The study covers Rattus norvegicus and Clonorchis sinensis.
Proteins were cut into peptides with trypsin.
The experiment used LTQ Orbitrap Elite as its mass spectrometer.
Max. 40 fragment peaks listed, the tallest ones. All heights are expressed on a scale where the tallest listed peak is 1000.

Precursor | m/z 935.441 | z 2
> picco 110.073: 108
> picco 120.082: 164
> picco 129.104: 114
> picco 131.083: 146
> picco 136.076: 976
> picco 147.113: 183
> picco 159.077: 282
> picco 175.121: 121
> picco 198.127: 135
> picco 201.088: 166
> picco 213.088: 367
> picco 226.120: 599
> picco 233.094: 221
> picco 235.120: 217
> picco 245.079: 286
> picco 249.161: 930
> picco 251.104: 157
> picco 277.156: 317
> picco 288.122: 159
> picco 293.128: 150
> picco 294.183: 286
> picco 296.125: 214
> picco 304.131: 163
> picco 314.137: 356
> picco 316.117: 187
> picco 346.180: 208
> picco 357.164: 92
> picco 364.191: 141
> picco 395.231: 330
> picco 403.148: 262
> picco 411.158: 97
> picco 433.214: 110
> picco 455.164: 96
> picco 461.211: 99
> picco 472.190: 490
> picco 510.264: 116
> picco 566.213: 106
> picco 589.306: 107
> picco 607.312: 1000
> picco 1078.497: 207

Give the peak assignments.
120.082  Imm-F
129.104  y1-H2O
131.083  int SA-CO
136.076  Imm-Y
147.113  y1
159.077  int SA
198.127  int PQ-CO
201.088  int AE
213.088  int DP
226.120  int PQ
233.094  int YS-H2O
245.079  int ED
249.161  a2
251.104  int YS
277.156  b2
288.122  int SAE
294.183  y2
296.125  int PDT-H2O
314.137  int PDT
316.117  int AED
346.180  b3-H2O
357.164  int PQM
364.191  b3
395.231  y3
403.148  int SAED
472.190  int PQMD
510.264  y4
589.306  y5-H2O
607.312  y5
1078.497  y9

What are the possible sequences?
IYSAEDLPQMDPDTFK
Probability correct: 99%

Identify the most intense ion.
Assignment for m/z 607.312: y5, i.e. the last 5 residues (PDTFK), charge 1+.